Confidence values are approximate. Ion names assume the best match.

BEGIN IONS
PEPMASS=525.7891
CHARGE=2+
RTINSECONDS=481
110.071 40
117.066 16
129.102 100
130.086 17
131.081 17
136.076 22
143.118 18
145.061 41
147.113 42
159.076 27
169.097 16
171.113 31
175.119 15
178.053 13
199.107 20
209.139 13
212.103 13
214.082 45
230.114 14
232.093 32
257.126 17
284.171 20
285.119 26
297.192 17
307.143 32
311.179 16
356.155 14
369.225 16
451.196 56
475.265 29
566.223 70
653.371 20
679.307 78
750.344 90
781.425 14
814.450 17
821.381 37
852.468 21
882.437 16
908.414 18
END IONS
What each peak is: 110.071: immonium H | 129.102: y1-H2O | 130.086: y1-NH3 | 147.113: y1 | 171.113: a2 | 199.107: b2 | 284.171: y2 | 475.265: y9²⁺ | 653.371: y6 | 781.425: y7 | 852.468: y8
Plausible peptides:
1. TPAQAQAVHK	high, 99%
Monoisotopic mass: 1049.5618 Da; Precursor mass error: +1.8 ppm; Matched intensity: 30%; Bond coverage: 6 of 9; Neutral mass: 1049.564 Da; Peptide ends: one end was not made by the enzyme; Order taken from the database: A5-V8

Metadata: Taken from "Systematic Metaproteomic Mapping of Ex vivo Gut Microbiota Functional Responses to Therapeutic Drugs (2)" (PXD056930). Proteins were subjected to digestion with trypsin. The mass spectrometer used was Orbitrap Exploris 480, with HCD as the fragmentation method.